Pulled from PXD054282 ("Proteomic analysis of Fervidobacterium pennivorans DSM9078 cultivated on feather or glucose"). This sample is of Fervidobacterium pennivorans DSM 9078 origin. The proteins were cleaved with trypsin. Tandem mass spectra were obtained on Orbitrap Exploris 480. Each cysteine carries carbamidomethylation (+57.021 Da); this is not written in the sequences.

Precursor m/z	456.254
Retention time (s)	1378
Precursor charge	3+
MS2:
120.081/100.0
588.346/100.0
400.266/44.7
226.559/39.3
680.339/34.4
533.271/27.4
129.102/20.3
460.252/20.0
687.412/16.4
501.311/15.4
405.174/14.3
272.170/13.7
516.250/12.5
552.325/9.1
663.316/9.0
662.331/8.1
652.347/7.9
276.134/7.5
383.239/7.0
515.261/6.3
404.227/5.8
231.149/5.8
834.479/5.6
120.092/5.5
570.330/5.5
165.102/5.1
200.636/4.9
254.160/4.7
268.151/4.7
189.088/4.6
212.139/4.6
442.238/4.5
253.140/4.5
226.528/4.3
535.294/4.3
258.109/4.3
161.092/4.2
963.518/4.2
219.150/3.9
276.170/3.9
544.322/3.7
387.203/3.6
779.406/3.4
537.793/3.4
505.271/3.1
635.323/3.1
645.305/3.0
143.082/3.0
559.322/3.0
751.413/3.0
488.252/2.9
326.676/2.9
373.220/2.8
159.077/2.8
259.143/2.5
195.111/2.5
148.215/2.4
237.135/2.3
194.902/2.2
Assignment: KFQEFVSTPRK
Chance of being right: 99%
Molecular formula: C63H99N17O17
Monoisotopic mass: 1365.7405 Da
Cleavages seen: 7 of 10
Protein match: ABC-type dipeptide transport system, periplasmic component (Ferpe_0761, H9UBI5)
Location: 528-538
Protein's organism: Fervidobacterium pennivorans
Residues whose order the peaks leave open: K1-F2, P9-K11
Peak identities: 120.081 immonium F | 588.346 y5 | 400.266 y3 | 680.339 b5 | 533.271 b4 | 129.102 y1-H2O | 687.412 y6 | 501.311 y4 | 405.174 internal FQE | 516.250 b4-NH3 | 663.316 b5-NH3 | 662.331 b5-H2O | 652.347 a5 | 276.134 internal FQ | 383.239 y3-NH3 | 515.261 b4-H2O | 404.227 b3 | 834.479 y7 | 570.330 y5-H2O | 200.636 y3(2+) | 254.160 internal PR | 442.238 internal STPR | 258.109 internal QE | 963.518 y8 | 276.170 b2 | 387.203 b3-NH3 | 779.406 b6 | 505.271 a4 | 751.413 a6 | 259.143 b2-NH3